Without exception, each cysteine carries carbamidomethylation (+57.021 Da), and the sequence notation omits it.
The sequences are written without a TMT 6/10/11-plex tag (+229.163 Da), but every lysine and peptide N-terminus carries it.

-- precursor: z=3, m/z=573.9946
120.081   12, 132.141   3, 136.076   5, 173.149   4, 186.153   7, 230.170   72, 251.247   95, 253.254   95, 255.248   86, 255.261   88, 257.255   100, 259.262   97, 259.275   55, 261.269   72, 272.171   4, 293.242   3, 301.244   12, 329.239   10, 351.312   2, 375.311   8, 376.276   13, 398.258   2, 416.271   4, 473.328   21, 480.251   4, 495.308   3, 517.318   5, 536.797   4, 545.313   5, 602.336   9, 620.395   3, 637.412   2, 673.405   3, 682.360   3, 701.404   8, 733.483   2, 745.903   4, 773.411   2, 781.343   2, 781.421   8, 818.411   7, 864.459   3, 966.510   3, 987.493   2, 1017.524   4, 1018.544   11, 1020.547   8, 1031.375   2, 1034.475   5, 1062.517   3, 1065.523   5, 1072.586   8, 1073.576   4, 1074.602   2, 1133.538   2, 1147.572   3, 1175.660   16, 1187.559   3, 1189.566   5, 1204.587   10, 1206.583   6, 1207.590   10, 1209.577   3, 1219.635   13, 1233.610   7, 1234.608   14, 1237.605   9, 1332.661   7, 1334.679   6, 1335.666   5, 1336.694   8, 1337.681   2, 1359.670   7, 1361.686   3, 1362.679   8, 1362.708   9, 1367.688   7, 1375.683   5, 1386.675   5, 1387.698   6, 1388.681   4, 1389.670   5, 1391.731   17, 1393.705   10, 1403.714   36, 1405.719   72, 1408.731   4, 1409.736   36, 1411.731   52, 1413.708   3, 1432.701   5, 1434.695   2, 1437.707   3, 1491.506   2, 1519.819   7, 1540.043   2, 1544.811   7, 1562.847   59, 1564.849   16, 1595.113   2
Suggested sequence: unassigned
Precursor neutral mass: 1718.962 Da

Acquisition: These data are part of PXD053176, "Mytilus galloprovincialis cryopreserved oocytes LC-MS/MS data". The biological material was derived from Mytilus galloprovincialis. Conditions of this sample: material: oocytes; multiplexed conditions: seawater control, DMSO 1.5 M, ethylene glycol 1.5 M, each cryoprotectant with flash freezing or monitored slow freezing; fraction: 6. The sample was digested using trypsin. Spectra were acquired on LTQ Orbitrap Elite.